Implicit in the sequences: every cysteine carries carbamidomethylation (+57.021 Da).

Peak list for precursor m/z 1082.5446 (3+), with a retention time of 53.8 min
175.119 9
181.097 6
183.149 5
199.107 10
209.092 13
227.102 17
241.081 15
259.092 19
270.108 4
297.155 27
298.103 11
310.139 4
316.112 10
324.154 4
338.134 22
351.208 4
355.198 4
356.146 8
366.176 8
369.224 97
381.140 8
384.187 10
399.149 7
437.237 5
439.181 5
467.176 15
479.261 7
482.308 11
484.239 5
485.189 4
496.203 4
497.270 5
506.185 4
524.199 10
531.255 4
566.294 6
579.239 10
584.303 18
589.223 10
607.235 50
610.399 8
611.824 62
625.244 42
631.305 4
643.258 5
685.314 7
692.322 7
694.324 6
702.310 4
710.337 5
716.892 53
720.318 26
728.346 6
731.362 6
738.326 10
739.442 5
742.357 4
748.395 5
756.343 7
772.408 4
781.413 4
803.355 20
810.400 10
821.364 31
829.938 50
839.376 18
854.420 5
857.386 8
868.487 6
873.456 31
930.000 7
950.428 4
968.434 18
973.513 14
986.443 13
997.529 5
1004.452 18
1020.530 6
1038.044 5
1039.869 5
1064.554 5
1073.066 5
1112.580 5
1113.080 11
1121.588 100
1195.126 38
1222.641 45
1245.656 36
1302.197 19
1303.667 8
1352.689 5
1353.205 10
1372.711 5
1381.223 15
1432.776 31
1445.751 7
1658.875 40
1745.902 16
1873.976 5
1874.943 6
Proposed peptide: EPEEGTLTFPAQSLSPEPLPQEEEKLPPR (very strong, 99%)
Formula: C144H225N35O50
Theoretical neutral mass: 3244.6140 Da
Matched intensity: 75%
Taxon: Homo sapiens
Precursor neutral mass: 3244.612 Da
Fragment ions: y1 at 175.12, y3 at 369.22, y4 at 482.31, y5 at 610.40, y6 at 739.44, y7 at 868.49, y8 at 997.53, y10 at 1222.64, y10^2+ at 611.82, y12 at 1432.78, y12^2+ at 716.89, y13^2+ at 781.41, y14 at 1658.88, y14^2+ at 829.94, y15 at 1745.90, y15^2+ at 873.46, y16^2+ at 930.00, y17^2+ at 973.51, y19^2+ at 1073.07, y20^2+ at 1121.59, y21^2+ at 1195.13, y22^2+ at 1245.66, y23^2+ at 1302.20, y25^2+ at 1381.22, y26^2+ at 1445.75, b2 at 227.10, b3 at 356.15, b4 at 485.19, b6 at 643.26, b7 at 756.34, b8 at 857.39, b9 at 1004.45, y13-H2O^2+ at 772.41, y19-NH3^2+ at 1064.55, y20-H2O^2+ at 1112.58, y20-NH3^2+ at 1113.08, y25-NH3^2+ at 1372.71, b2-H2O at 209.09, b3-H2O at 338.13, b4-H2O at 467.18, b5-H2O at 524.20, b6-H2O at 625.24, b7-H2O at 738.33, b8-H2O at 839.38, b9-H2O at 986.44, a2 at 199.11, a7 at 728.35, EE-H2O internal at 241.08, EE internal at 259.09, PAQ internal at 297.16, EEG-H2O internal at 298.10, EEG internal at 316.11, PEP internal at 324.15, PAQS internal at 384.19, PEPL internal at 437.24, PAQSL internal at 497.27, PAQSLS internal at 584.30

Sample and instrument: Sampled organism(s): Homo sapiens. The enzyme used for digestion was trypsin. Fragmentation | HCD.